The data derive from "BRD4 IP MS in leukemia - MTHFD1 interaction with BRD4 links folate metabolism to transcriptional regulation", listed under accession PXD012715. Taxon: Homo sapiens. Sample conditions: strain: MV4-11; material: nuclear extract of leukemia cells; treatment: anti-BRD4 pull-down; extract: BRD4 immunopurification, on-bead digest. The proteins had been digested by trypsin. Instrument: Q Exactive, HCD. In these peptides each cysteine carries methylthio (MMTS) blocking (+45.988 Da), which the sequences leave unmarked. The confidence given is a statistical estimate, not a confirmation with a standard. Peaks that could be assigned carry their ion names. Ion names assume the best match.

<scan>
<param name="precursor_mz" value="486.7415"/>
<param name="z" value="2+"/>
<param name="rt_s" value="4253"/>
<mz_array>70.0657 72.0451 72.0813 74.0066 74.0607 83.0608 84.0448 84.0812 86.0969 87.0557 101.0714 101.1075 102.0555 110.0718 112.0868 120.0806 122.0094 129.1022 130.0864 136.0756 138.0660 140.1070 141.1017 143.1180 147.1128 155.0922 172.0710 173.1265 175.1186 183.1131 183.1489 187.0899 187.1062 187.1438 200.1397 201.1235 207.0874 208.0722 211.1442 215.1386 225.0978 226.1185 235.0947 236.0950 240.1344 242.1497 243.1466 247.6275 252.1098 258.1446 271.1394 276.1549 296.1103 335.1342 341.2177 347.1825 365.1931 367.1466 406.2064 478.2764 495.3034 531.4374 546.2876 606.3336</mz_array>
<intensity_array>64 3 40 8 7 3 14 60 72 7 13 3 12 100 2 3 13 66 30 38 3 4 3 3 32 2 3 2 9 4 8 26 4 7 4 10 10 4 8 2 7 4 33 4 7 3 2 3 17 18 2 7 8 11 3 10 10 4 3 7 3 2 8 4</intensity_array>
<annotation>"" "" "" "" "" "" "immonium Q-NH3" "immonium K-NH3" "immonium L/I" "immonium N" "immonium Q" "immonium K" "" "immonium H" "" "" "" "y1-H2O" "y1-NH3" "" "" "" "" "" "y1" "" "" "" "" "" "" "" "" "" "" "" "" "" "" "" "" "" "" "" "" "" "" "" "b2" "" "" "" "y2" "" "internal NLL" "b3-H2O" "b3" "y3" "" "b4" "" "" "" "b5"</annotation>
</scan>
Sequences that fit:
- HNLLQACK, probability 0.99
PTMs: only the fixed ones; Molecular formula: C40H69N13O11S2; Monoisotopic mass: 971.4681 Da; Precursor error: +0.4 ppm; Explained intensity: 52%; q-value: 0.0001; From protein: Structural maintenance of chromosomes protein 1A (SMC1A, Q14683); Species: Homo sapiens; Residues the ladder does not order: H1-N2